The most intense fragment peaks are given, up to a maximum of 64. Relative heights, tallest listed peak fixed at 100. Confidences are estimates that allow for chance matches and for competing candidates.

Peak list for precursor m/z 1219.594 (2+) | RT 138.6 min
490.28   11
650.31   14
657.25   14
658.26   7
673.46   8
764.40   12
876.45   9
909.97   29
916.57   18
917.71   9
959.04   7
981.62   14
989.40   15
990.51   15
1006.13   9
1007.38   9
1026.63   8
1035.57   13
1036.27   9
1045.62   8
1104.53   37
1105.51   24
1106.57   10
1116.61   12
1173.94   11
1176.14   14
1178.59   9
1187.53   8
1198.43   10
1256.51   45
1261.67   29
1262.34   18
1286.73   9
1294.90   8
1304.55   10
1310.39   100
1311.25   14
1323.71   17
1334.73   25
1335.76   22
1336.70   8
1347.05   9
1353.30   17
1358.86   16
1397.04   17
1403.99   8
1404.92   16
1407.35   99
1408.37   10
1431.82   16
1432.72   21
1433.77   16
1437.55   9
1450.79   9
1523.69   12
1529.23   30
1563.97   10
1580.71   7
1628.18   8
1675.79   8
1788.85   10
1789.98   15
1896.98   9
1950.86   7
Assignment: [TMT6plex]-MEC[Carbamidomethyl]PEIDC[Carbamidomethyl]EEGWALLK[TMT6plex] - fairly confident
Chemical formula: C100[13C]8H170N22[15N]2O33S3
Cleavages seen: 8 of 15
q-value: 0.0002
Taxon: Homo sapiens
Neutral mass: 2437.173 Da
Order not shown by the fragments: M1-E2, P4-E5, C8-E9, G11-W12, A13-K16
Labelled peaks: b7+ 1104.53, y9+ 1334.73, b7+ 13C 1105.51, y9+ 13C 1335.76, y10-NH3+ 1432.72, y6+ 916.57, y10-H2O+ 1431.82, y10-NH3+ 13C 1433.77, b6+ 989.40, b3+ 650.31, b2+ 490.28, y13+ 1788.85, y6+ 13C 917.71, b5+ 876.45, y7+ 1045.62, y4+ 673.46

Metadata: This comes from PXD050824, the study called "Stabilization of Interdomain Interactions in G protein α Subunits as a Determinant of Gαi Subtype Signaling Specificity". Biological source: Homo sapiens. The digesting enzyme was trypsin. For these measurements the instrument was Orbitrap Fusion and fragmentation was done by CID. Fragment tolerance: 0.5 m/z.